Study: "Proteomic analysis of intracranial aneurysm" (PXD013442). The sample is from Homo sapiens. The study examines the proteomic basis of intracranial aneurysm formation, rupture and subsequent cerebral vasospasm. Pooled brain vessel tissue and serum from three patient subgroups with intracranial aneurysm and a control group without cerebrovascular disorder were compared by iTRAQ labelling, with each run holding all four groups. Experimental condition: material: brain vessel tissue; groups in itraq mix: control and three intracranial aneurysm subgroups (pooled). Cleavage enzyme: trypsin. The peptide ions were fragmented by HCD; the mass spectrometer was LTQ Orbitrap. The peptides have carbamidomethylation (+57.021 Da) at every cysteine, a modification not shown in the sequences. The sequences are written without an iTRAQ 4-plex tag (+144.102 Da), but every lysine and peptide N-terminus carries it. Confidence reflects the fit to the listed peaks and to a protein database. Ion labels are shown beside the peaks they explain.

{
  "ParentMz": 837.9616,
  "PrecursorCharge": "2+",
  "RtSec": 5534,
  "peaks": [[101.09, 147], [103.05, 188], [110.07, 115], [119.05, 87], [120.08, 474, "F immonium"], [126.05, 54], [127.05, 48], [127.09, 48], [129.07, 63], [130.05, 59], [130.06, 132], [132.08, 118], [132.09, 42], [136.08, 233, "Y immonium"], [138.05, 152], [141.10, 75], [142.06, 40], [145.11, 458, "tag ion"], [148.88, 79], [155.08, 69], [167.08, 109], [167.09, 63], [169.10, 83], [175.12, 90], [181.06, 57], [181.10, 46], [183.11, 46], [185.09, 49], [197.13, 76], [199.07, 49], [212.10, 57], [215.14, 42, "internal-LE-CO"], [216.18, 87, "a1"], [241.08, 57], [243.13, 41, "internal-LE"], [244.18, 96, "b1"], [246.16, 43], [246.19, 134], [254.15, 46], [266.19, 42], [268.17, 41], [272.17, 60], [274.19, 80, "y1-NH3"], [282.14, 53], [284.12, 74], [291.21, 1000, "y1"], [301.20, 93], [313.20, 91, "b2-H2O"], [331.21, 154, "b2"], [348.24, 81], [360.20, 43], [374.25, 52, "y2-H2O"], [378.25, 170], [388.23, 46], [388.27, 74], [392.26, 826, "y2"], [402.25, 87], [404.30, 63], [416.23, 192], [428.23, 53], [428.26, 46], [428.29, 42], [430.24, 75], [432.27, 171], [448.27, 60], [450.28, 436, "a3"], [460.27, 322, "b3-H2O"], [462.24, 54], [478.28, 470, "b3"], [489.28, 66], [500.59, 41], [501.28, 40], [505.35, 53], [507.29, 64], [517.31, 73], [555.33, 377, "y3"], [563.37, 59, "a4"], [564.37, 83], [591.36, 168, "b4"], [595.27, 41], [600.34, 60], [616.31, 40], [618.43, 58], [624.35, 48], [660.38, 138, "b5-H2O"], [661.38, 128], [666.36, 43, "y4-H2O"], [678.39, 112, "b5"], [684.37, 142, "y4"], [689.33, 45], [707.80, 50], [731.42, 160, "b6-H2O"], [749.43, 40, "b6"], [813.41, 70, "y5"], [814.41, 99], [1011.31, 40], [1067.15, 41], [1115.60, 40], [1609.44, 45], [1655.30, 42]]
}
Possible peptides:
1. VSFLSALEEYTK (99%)
PTMs: only the fixed ones | Error: -2.0 ppm | Matched intensity: 54% | Bonds covered: 11 of 11 | Order not shown by the fragments: none